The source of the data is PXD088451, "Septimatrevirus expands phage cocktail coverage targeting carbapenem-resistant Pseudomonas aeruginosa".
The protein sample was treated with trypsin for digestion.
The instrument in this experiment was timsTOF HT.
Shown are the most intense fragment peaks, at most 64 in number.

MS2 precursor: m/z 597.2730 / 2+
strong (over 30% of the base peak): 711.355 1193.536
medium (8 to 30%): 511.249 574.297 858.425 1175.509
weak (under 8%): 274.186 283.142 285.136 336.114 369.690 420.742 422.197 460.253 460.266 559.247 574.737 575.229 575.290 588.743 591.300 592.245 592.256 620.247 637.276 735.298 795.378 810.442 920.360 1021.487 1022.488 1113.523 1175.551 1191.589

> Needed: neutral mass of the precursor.
It comes to 1192.531 Da, via (m/z − 1.00728) × 2.

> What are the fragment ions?
274.19 y2, 285.14 FH internal, 460.25 y4, 511.25 y8^2, 574.30 y5, 592.26 a5, 620.25 b5, 711.36 y6, 858.43 y7, 920.36 b8, 1021.49 y8, 1193.54 precursor

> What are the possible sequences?
1. GDYFHNGEVR, confident

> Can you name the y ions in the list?
y2, y4, y5, y6, y7 and y8.

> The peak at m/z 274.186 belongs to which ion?
m/z 274.186, ion y2, the last 2 residues (VR), charge 1+.

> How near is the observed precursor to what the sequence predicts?
A theoretical m/z of 597.2703 puts the error at +4.4 ppm.

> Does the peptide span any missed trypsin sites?
Zero missed sites.